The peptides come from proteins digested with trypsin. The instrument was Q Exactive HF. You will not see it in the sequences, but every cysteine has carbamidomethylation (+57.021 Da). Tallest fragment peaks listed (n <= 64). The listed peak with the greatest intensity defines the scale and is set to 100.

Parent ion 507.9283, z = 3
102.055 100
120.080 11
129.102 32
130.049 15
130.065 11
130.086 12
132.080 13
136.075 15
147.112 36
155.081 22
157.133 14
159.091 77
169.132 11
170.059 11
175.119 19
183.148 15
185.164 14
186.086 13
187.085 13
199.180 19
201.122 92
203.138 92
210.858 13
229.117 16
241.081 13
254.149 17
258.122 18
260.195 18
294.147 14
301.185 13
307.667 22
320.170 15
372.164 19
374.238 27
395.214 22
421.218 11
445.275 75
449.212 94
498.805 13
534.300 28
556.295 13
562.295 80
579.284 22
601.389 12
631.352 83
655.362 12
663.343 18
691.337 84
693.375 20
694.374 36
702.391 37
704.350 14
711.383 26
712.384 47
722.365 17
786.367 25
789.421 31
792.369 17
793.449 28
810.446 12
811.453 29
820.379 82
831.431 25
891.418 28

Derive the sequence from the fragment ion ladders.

With m/z 507.9283 and charge 3+, the precursor has a neutral mass of 1520.763 Da.

The y ions, taken from the C-terminus, build up from water plus a proton (19.018):
y1 147.112: +128.094 = K
y2 260.195: +113.083 = L/I
y3 374.238: +114.043 = N
y4 445.275: +71.037 = A
y5 631.352: +186.077 = W
y6 702.391: +71.039 = A
y7 831.431: +129.040 = E
Subtracting the last y ion from MH+: 690.34 = an unassigned stretch

In the b series, reading runs from the N-terminus and begins at a proton (1.007):
b2 320.170: +319.163 = a gap that could be R + Y
b3 449.212: +129.042 = E
b4 562.295: +113.083 = L/I
b5 691.337: +129.042 = E
b6 820.379: +129.042 = E
b7 891.418: +71.039 = A

The steps fix [319.163]ELEEAWANLK, where a mass stands for residues that they leave open. I and L are not distinguished.

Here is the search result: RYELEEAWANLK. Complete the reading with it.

319.163 Da is RY, whose residues add up to 319.164.
The peptide's calculated mass is 1520.762 Da.

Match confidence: 0.99
Assigned peaks:
- 147.112: y_1
- 260.195: y_2
- 374.238: y_3
- 445.275: y_4
- 631.352: y_5
- 702.391: y_6
- 831.431: y_7
- 320.170: b_2
- 449.212: b_3
- 562.295: b_4
- 691.337: b_5
- 820.379: b_6
- 891.418: b_7
- 129.102: y_1-H2O
- 130.086: y_1-NH3
- 307.667: y_5-NH3^2
- 421.218: a_3
- 534.300: a_4
- 663.343: a_5
- 186.086: int. AN
- 258.122: int. AW
- 372.164: int. WAN
- 102.055: imm(E)
- 136.075: imm(Y)
- 159.091: imm(W)